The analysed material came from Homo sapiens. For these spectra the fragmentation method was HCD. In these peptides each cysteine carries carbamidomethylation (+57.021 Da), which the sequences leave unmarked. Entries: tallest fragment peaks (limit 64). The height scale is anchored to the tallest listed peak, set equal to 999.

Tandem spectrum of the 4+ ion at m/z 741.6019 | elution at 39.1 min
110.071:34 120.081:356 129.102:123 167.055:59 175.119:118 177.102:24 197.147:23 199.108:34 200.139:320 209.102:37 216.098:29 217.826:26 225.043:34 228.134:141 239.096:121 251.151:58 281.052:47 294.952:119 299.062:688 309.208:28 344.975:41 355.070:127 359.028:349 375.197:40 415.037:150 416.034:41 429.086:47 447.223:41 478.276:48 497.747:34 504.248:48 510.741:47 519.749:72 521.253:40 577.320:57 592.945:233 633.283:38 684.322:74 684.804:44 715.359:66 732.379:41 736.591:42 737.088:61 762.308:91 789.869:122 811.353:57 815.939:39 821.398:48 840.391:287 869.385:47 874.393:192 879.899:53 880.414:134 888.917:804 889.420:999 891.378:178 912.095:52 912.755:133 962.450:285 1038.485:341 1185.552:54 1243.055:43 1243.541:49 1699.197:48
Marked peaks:
  175.119 y1
  375.197 y3
  504.248 y4
  633.283 y5
  891.378 y7
  789.869 y13 2+
  840.391 y14 2+
  888.917 y15 2+
  592.945 y15 3+
  962.450 y16 2+
  879.899 y15-H2O 2+
  880.414 y15-NH3 2+
  684.322 b12-H2O 2+
  737.088 precursor-H2O 4+
  110.071 immonium H
  120.081 immonium F
  889.420 y15 2+ iso1
Peptide: ILHACVSVCFPTSNKETKEEEEAER - 90%
PTMs: only the fixed ones
Monoisotopic mass: 2962.3801 Da
Precursor error: -0.5 ppm
Share of listed intensity explained: 47%
Protein: E3 ubiquitin-protein ligase UBR5 (UBR5, O95071)
Residues the ladder does not order: I1-C9, S13-K18, A23-E24